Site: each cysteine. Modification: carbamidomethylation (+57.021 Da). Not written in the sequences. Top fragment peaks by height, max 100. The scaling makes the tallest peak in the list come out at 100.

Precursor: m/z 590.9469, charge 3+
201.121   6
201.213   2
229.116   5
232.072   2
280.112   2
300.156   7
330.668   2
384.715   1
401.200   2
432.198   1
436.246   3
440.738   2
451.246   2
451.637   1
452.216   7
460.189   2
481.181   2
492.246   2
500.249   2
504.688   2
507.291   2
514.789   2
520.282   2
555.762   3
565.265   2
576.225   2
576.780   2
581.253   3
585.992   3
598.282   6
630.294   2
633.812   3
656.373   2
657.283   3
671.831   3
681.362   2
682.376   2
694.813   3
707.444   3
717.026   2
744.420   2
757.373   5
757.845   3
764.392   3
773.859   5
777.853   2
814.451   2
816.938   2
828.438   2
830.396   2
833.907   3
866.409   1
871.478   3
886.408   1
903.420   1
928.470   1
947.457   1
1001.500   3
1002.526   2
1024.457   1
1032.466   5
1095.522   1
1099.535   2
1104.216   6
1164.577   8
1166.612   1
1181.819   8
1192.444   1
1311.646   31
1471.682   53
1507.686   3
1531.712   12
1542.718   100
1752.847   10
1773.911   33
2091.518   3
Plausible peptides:
#1 DLACFYTTK[hydroxyisobutyryl]HSWR (very low, 30%)
Peak annotations: a2 at 201.121 | b2 at 229.116 | b3 at 300.156 | b4 at 460.189 | y8 at 1164.577 | y9 at 1311.646 | y10 at 1471.682 | y11 at 1542.718

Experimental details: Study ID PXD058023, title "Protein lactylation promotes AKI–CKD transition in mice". Source organism: Mus musculus. Experimental condition: material: kidney. enzyme=trypsin. Data acquired on timsTOF Pro. The peak lists were processed by MaxQuant, which moves fragments of known charge to their 1+ m/z.